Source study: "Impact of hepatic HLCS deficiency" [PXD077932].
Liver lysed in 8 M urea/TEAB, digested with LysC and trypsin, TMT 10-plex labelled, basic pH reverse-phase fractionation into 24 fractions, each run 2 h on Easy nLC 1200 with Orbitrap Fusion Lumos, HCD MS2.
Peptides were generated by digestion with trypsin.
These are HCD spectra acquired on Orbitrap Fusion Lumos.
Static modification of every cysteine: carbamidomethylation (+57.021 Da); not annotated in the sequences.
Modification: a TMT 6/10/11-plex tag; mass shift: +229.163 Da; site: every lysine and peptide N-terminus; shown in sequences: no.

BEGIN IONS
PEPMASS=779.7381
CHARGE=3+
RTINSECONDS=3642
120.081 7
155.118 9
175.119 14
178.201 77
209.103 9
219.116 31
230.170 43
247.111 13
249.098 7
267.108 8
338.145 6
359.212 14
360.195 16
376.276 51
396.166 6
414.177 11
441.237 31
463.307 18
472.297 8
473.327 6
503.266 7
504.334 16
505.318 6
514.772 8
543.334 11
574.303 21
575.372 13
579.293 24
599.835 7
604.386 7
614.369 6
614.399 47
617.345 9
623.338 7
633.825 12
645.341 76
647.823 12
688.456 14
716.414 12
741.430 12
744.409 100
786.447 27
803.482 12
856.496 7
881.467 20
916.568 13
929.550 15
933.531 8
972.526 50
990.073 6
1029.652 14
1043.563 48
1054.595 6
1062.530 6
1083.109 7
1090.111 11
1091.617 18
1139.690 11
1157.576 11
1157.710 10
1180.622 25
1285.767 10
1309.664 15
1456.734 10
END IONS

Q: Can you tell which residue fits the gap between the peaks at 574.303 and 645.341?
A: With a residue mass of 71.037, alanine (A) matches the gap of 71.038.

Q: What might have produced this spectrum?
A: DGTAAVHFEHAWGDGVAVLR
Chance of being right: 0.99

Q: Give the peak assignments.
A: 120.081 F immonium, 175.119 y1, 209.103 internal-HA, 230.170 cleaved tag, 249.098 internal-EH-H2O, 267.108 internal-EH, 338.145 internal-EHA, 396.166 internal-HFE-H2O, 414.177 internal-HFE, 441.237 b7²⁺, 503.266 b3, 514.772 b8²⁺, 574.303 b4, 579.293 b9²⁺, 614.399 y6, 617.345 a5, 645.341 b5, 647.823 b10²⁺, 716.414 a6, 744.409 b6, 786.447 y8, 881.467 b7, 972.526 y9, 1043.563 y10, 1157.576 b9, 1180.622 y11, 1309.664 y12, 1456.734 y13

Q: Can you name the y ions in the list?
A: y1, y6, y8, y9, y10, y11, y12 and y13.

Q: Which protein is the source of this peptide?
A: Carnitine O-palmitoyltransferase 2, mitochondrial (Cpt2, P52825), residues 363 to 382.